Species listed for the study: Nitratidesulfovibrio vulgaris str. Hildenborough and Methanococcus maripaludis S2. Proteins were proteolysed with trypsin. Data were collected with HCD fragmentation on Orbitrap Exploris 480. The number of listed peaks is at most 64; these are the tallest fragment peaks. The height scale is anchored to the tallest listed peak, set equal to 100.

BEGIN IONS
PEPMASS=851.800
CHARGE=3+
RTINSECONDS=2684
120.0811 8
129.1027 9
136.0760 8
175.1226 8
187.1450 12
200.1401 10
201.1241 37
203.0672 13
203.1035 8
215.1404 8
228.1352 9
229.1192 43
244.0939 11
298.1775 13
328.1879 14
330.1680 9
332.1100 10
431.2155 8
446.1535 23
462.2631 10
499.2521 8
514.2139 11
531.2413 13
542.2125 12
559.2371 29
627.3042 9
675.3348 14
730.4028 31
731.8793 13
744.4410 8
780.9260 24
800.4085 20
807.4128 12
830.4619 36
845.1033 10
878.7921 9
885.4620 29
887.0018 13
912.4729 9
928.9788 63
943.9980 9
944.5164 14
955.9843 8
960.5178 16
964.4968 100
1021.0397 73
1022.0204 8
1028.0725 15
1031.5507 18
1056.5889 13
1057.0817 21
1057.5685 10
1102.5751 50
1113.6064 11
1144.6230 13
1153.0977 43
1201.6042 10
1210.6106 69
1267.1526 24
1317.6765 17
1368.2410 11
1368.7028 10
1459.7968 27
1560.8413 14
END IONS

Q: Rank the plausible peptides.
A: DLVNGPANIVTPAFLASEAEALGRK
Probability: 0.99

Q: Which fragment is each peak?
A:
- 229.1192: b2
- 201.1241: a2
- 830.4619: y16^2+
- 730.4028: y14^2+
- 1459.7968: y14
- 780.9260: y15^2+
- 1057.0817: y21^2+ isotope
- 1031.5507: y10
- 960.5178: y9
- 1028.0725: y20^2+
- 328.1879: b3
- 1560.8413: y15
- 1056.5889: y21^2+
- 298.1775: internal VTP
- 1144.6230: y11
- 887.0018: y17^2+
- 1113.6064: y22^2+
- 129.1027: y1-18
- 744.4410: y7
- 499.2521: b5
- 120.0811: F immonium
Likely co-fragmented peptide: SDENLLTTLDTYLASGIHIGTQQKTEDMRR (4+), giving b2 203.0672, b3 332.1100, b4 446.1535, y3 462.2631, b5 559.2371